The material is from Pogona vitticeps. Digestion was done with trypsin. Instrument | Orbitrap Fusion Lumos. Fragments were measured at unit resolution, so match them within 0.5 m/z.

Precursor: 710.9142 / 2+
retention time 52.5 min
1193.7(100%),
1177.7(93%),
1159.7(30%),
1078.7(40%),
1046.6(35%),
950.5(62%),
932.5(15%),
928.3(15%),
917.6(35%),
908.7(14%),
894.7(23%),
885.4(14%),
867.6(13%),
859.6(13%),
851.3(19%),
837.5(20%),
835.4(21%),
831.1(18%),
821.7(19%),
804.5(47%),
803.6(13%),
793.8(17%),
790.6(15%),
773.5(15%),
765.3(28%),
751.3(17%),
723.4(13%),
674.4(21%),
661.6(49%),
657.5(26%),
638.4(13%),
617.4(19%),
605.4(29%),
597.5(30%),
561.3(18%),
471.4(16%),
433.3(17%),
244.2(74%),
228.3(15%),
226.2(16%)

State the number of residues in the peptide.
12 residues in total.

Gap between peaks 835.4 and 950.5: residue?
Subtraction gives 115.1, which matches the residue mass of aspartate (D) (115.0).

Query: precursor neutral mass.
In daltons, 1419.814, from (m/z − 1.00728) × 2.

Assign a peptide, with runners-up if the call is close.
VKFELFADKVPK
How sure: 0.99

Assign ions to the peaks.
ion	m/z
y2+	244.2
y4+	471.4
y6+	657.5
y7+	804.5
y8+	917.6
y9+	1046.6
y10+	1193.7
y10++	597.5
y11++	661.6
b2+	228.3
b5+	617.4
b7+	835.4
b8+	950.5
b9+	1078.7
b10+	1177.7
y2-H2O+	226.2
b8-H2O+	932.5
b10-H2O+	1159.7

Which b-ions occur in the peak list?
b2, b5, b7, b8, b9 and b10.

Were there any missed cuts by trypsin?
2 missed: after K2 and K9.

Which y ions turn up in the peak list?
y2, y4, y6, y7, y8, y9, y10 and y11.

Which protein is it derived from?
Peptidyl-prolyl cis-trans isomerase (PPIA, A0A6J0UGD9), residues 20 to 31.